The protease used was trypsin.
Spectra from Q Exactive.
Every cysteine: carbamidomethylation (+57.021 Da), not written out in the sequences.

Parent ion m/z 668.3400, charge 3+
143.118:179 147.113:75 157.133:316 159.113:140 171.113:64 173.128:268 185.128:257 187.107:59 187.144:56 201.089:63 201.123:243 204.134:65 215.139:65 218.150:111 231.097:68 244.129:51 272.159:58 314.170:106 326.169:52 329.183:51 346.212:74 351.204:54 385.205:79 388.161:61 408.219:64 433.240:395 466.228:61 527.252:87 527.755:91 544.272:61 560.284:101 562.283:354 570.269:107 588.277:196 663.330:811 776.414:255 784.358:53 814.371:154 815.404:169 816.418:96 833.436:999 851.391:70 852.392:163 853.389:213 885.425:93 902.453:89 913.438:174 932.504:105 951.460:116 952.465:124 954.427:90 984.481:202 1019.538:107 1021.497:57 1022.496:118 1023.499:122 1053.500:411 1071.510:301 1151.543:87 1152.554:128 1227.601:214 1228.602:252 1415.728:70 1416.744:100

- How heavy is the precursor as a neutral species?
  2001.998 Da = 3 × (m/z − 1.00728).

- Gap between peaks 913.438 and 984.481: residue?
  The peaks are 71.043 apart, matching alanine (A) with residue mass 71.037.

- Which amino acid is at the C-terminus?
  The residue is lysine (K).

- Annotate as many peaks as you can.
  833.436: y8, 663.330: y6, 1053.500: b10-18, 433.240: y4, 562.283: y5, 1071.510: b10, 173.128: a2, 776.414: y7, 1228.602: b12 13C, 201.123: b2, 1227.601: b12, 984.481: b9, 588.277: b5, 143.118: int(VA-28), 913.438: b8, 814.371: b7, 159.113: int(SV-28), 952.465: y18^2, 218.150: y2, 570.269: b5-18, 1019.538: y10, 932.504: y9, 560.284: a5, 527.755: b10-18^2 13C, 527.252: b10-18^2, 147.113: y1, 346.212: y3, 1415.728: y14, 231.097: int(TE), 215.139: int(LT), 171.113: int(VA), 408.219: y8-18^2, 388.161: int(YSH), 544.272: y5-18, 187.107: int(SV), 272.159: int(GLT), 187.144: int(LT-28), 326.169: int(PEV), 244.129: int(SVG), 329.183: y3-17

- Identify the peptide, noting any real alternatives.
  VTYSHPEVASVGLTESQAK
P(correct): 99%
Likely interfering peptide: ALEAVEQQDFGK (2+, m/z 667.83): 185.128: b2, 204.134: y2, 314.170: b3, 351.204: y3, 385.205: b4, 466.228: y4, 851.391: y7, 1021.497: y9